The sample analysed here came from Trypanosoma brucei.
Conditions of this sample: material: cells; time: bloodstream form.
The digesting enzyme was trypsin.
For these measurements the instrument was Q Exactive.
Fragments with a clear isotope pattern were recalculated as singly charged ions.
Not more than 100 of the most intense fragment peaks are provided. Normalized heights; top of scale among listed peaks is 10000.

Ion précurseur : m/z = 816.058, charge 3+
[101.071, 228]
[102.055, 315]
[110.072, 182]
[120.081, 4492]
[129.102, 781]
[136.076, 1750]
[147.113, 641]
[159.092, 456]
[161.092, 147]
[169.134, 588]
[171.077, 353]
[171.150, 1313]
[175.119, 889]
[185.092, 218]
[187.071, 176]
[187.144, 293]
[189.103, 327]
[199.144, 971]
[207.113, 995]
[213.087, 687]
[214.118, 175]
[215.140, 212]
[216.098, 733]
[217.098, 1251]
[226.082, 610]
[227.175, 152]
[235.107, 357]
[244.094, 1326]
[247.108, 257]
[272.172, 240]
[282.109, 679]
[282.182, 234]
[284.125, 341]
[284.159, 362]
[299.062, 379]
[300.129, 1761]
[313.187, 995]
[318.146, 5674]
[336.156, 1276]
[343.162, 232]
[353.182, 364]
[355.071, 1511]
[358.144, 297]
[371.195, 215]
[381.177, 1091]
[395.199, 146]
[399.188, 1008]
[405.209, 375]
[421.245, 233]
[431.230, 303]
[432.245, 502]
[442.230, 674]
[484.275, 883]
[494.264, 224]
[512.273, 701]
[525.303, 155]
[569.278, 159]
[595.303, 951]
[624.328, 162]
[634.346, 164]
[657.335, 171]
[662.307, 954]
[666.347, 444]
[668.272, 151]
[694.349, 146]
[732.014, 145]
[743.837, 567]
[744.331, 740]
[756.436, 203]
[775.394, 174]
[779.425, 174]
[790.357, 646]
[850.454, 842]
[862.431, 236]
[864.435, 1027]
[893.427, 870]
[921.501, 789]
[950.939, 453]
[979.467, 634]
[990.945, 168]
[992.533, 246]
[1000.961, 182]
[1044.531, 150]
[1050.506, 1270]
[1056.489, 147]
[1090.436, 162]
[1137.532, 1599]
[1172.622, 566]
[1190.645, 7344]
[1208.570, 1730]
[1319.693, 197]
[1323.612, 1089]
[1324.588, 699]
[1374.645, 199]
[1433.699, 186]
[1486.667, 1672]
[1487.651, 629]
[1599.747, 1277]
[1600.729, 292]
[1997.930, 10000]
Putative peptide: FSTLPDSVLYDASADETTKTER
Estimated probability: 0.99
Mods: none | Theoretical neutral mass: 2445.1547 Da | Share of listed intensity explained: 55% | Protein: Eukaryotic translation initiation factor 5, putative (Tb10.70.4880, Q38BW8) | Position in protein: 275-296 | Measured neutral mass: 2445.152 Da | Stretches of unproven order: F1-S2, S7-V8, E16-T17, T18-K19, T20-E21
Explained peaks:
mz,ion
175.119,y1
405.209,y3
634.346,y5
864.435,y7
979.467,y8
1050.506,y9
1137.532,y10
569.278,y10²⁺
1208.570,y11
1323.612,y12
662.307,y12²⁺
1486.667,y13
743.837,y13²⁺
1599.747,y14
893.427,y16²⁺
950.939,y17²⁺
1997.930,y18
235.107,b2
336.156,b3
990.945,y18-NH3²⁺
217.098,b2-H2O
318.146,b3-H2O
431.230,b4-H2O
207.113,a2
185.092,int. PD-CO
187.071,int. DA
187.144,int. TL-CO
213.087,int. PD
215.140,int. TL
399.188,int. PDSV
432.245,int. TTKT
512.273,int. PDSVL
102.055,immonium E
120.081,immonium F
136.076,immonium Y